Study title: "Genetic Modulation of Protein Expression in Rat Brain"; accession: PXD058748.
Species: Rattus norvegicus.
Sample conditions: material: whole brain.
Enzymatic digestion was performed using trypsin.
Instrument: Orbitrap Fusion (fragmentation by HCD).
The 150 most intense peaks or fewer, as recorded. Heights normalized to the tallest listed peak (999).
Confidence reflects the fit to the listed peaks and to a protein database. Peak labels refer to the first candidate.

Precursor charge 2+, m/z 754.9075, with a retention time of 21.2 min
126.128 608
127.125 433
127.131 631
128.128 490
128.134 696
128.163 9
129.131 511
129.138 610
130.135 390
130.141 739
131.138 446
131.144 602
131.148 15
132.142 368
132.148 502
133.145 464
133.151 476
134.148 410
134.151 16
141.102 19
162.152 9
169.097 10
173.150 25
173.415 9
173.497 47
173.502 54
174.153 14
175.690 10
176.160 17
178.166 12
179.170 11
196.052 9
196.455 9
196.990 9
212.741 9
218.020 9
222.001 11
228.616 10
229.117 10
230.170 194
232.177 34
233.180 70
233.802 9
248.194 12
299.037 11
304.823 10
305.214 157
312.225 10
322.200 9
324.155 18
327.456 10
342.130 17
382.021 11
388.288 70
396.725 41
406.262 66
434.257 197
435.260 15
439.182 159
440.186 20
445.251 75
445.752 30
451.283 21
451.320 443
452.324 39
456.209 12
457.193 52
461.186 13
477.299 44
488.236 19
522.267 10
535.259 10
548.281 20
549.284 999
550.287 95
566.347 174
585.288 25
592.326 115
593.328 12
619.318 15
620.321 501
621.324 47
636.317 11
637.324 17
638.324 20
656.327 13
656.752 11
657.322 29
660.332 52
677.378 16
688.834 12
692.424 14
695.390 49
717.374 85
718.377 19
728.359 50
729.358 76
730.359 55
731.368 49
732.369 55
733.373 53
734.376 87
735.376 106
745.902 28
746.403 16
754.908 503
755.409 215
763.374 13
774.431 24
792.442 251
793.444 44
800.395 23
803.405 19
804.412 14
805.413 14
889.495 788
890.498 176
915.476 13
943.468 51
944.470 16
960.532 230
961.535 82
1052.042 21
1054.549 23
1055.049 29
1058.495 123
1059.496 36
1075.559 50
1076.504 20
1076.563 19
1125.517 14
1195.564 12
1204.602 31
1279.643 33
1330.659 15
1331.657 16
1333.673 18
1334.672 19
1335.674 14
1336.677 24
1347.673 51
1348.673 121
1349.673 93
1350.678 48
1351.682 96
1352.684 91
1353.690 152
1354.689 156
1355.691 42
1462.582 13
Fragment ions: 451.320 (y1+), 566.347 (y2+), 695.390 (y3+), 792.442 (y4+), 396.725 (y4++), 889.495 (y5+), 445.251 (y5++), 960.532 (y6+), 1075.559 (y7+), 434.257 (b1+), 549.284 (b2+), 620.321 (b3+), 717.374 (b4+), 943.468 (b6+), 1058.495 (b7+), 677.378 (y3-H2O+), 774.431 (y4-H2O+), 406.262 (a1+), 592.326 (a3+), 915.476 (a6+), 745.902 (precursor-H2O++), 754.908 (precursor++), 141.102 (int. AP-CO), 169.097 (int. AP), 324.155 (int. PPE), 342.130 (int. PED), 439.182 (int. PPED), 305.214 (tag ion), 126.128 (tag reporter), 127.125 (tag reporter), 127.131 (tag reporter), 128.128 (tag reporter), 128.134 (tag reporter), 129.131 (tag reporter), 129.138 (tag reporter), 130.135 (tag reporter), 130.141 (tag reporter), 131.138 (tag reporter), 131.144 (tag reporter), 131.148 (tag reporter), 132.142 (tag reporter), 132.148 (tag reporter), 133.145 (tag reporter), 133.151 (tag reporter), 134.148 (tag reporter), 134.151 (tag reporter), 435.260 (b1+ isotope), 440.186 (int. PPED isotope), 445.752 (y5++ isotope), 452.324 (y1+ isotope), 550.287 (b2+ isotope), 593.328 (a3+ isotope), 621.324 (b3+ isotope), 718.377 (b4+ isotope), 746.403 (precursor-H2O++ isotope), 755.409 (precursor++ isotope), 793.444 (y4+ isotope), 890.498 (y5+ isotope), 944.470 (b6+ isotope), 961.535 (y6+ isotope), 1059.496 (b7+ isotope), 1076.563 (y7+ isotope)
Candidates: {"(+304.21)-EDAPPEDK(+304.21)": "99%"}
Molecular formula: C53[13C]14H107N11[15N]4O23
Calculated mass: 1507.8015 Da
Mass error: -0.7 ppm
Backbone bonds with an ion: 7 of 7
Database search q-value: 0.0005
Measured neutral mass: 1507.800 Da